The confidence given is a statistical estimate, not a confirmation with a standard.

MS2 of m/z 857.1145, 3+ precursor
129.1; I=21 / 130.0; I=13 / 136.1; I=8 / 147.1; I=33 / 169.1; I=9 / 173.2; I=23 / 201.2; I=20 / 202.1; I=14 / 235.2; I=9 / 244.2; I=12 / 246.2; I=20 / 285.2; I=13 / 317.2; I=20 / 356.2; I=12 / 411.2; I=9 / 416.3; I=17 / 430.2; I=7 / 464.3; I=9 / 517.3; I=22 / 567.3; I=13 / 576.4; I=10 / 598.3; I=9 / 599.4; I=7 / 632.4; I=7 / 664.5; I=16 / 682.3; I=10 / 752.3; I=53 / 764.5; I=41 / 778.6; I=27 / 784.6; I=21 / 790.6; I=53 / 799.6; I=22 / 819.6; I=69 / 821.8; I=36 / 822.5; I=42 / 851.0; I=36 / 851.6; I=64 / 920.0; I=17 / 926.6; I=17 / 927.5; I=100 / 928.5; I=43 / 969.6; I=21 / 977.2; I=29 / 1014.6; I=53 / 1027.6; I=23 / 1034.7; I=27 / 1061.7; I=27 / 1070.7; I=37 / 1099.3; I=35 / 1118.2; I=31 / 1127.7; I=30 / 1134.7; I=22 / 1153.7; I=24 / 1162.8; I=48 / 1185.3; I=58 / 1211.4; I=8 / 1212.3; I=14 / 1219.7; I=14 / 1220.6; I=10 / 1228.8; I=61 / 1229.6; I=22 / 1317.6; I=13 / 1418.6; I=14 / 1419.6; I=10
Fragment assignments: [(147.1, "y1+"), (246.2, "y2+"), (317.2, "y3+"), (430.2, "y4+"), (517.3, "y5+"), (632.4, "y6+"), (927.5, "y9+"), (464.3, "y9++"), (1014.6, "y10+"), (576.4, "y11++"), (764.5, "y14++"), (1034.7, "y19++"), (1099.3, "y20++"), (1127.7, "y21++"), (752.3, "y21+++"), (1185.3, "y22++"), (790.6, "y22+++"), (1228.8, "y23++"), (819.6, "y23+++"), (201.2, "b2+"), (1317.6, "b12+"), (1418.6, "b13+"), (778.6, "b14++"), (821.8, "b15++"), (920.0, "b17++"), (969.6, "b18++"), (1070.7, "b20++"), (1162.8, "b22++"), (1212.3, "b23++"), (129.1, "y1-H2O+"), (1134.7, "y11-NH3+"), (1219.7, "y23-H2O++"), (356.2, "b4-NH3+"), (1061.7, "b20-H2O++"), (1118.2, "b21-H2O++"), (1153.7, "b22-H2O++"), (173.2, "a2+"), (928.5, "y9+ isotope"), (1419.6, "b13+ isotope")]
Suggested sequence: ISN(deam)GEGVERVFQTHSPVVDSIAVK
Probability correct: 90%
Mods: deamidation on N3 | Formula: C112H181N31O38 | Theoretical neutral mass: 2568.3184 Da | Mass error: +1.3 ppm | Share of listed intensity explained: 72% | Residues the ladder does not order: G6-V10, F11-Q12, P16-V17

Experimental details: The peptides result from digestion with trypsin. Instrument = Orbitrap Fusion; fragmentation = HCD. Fragments were measured at unit resolution, so match them within 0.5 m/z.